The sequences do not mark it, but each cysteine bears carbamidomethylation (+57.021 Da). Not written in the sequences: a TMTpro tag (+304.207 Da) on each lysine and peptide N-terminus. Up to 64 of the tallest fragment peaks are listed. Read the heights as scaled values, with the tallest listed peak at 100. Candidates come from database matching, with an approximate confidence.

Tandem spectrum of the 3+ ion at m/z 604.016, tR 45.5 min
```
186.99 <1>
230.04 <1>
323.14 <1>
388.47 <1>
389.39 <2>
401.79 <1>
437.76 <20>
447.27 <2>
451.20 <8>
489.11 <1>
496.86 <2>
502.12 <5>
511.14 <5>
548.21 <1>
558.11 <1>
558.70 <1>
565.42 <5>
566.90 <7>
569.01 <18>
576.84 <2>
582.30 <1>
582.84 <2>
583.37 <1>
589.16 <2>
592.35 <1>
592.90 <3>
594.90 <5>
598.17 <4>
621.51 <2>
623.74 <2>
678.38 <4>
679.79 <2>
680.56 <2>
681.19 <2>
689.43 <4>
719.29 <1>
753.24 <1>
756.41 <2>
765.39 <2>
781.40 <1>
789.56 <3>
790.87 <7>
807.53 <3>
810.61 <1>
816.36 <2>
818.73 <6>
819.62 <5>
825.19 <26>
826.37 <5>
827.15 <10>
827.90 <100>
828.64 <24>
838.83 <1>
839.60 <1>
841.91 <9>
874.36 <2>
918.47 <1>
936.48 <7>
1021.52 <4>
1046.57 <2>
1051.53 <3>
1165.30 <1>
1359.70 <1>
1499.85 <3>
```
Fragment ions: 451.20 [y1]; 565.42 [y2]; 678.38 [y3]; 807.53 [y4]; 936.48 [y5]; 1051.53 [y6]; 874.36 [b5]; 437.76 [b5 2+]; 502.12 [b6 2+]; 566.90 [b7 2+]; 1359.70 [b9]; 789.56 [y4-H2O]; 598.17 [prec-H2O 3+]
Best hit: AIRNDEELNK (prob. 0.99)
Modifications: only the fixed ones; Elemental formula: C65[13C]14H134N18[15N]4O25; Monoisotopic mass: 1809.0242 Da; Intensity explained: 20%; Backbone bonds with an ion: 6 of 9; Neutral mass: 1809.026 Da; Cleavage: one end was not made by the enzyme; Residues whose order the peaks leave open: A1-N4

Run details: Species sampled: Mus musculus. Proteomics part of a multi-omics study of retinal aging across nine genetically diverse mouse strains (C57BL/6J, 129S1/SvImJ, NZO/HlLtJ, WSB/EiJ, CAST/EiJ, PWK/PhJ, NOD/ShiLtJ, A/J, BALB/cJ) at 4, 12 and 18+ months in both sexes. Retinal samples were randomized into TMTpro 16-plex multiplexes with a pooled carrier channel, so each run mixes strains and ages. Conditions of this sample: material: retina; mixed conditions: nine mouse strains at 4, 12 and 18 months, both sexes, plus pooled carrier channel. The proteins were cleaved with trypsin. Instrument: Orbitrap Eclipse (fragmentation by CID). Fragment masses are of low resolution, good to about 0.5 m/z.